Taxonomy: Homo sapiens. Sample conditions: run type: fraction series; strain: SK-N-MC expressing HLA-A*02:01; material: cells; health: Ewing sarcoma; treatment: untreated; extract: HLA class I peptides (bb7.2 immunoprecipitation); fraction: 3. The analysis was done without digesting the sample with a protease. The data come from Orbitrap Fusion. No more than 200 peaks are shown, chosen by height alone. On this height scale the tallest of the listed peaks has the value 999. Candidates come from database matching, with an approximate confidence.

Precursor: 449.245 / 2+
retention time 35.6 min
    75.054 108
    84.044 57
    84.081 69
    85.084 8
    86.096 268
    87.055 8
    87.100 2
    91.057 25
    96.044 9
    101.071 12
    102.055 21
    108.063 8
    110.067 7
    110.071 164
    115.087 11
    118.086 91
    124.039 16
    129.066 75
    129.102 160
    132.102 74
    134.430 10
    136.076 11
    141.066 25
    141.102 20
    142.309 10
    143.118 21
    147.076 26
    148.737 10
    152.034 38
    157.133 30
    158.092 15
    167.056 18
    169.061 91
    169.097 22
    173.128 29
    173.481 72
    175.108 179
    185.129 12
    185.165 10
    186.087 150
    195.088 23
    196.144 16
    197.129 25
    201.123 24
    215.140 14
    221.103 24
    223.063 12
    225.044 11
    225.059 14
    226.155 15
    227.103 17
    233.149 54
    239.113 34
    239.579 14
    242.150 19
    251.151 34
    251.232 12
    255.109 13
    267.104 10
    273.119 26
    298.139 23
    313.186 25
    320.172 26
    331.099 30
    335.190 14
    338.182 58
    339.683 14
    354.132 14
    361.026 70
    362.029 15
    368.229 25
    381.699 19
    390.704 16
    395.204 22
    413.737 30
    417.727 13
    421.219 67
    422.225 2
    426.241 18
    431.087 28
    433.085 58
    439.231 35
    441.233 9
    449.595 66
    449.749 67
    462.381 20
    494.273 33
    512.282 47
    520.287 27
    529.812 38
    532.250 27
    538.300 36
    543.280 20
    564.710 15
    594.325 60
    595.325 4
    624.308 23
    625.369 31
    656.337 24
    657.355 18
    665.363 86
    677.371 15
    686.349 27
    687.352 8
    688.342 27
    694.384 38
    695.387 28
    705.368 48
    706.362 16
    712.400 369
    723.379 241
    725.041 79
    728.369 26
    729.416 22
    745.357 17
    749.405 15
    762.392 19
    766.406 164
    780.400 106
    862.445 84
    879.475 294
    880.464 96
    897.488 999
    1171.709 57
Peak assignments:
m/z 118.086: y1 +V
m/z 175.108: y2 +G
m/z 512.282: y5 +HTV
m/z 625.369: y6 +L
m/z 313.186: y6 2+
m/z 712.400: y7 +S
m/z 186.087: b2 +GQ
m/z 273.119: b3 +S
m/z 624.308: b6 +LHT
m/z 723.379: b7 +V
m/z 780.400: b8 +G
m/z 390.704: b8 2+
m/z 494.273: y5-H2O
m/z 694.384: y7-H2O
m/z 169.061: b2-NH3
m/z 255.109: b3-H2O
m/z 705.368: b7-H2O
m/z 762.392: b8-H2O
m/z 381.699: b8-H2O 2+
m/z 158.092: a2
m/z 695.387: a7
m/z 320.172: internal SLH-H2O
m/z 338.182: internal SLH
m/z 395.204: internal HTVG
m/z 439.231: internal SLHT
m/z 84.044: Imm-Q-NH3
m/z 86.096: Imm-L/I
m/z 101.071: Imm-Q
m/z 110.071: Imm-H
m/z 87.100: Imm-L/I M+1
Proposed sequence: GQSLHTVGV
Estimated confidence: 0.99
Not ruled out: none in contention
Modified residues: none; Calculated monoisotopic mass: 896.4716 Da; Matched intensity: 35%; Bonds covered: 6 of 8; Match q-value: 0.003; Protein: Zinc finger protein 445 (ZNF445, P59923); Position in protein: 475-483; Neutral mass: 896.475 Da; Residues whose order the peaks leave open: G1-Q2, H5-T6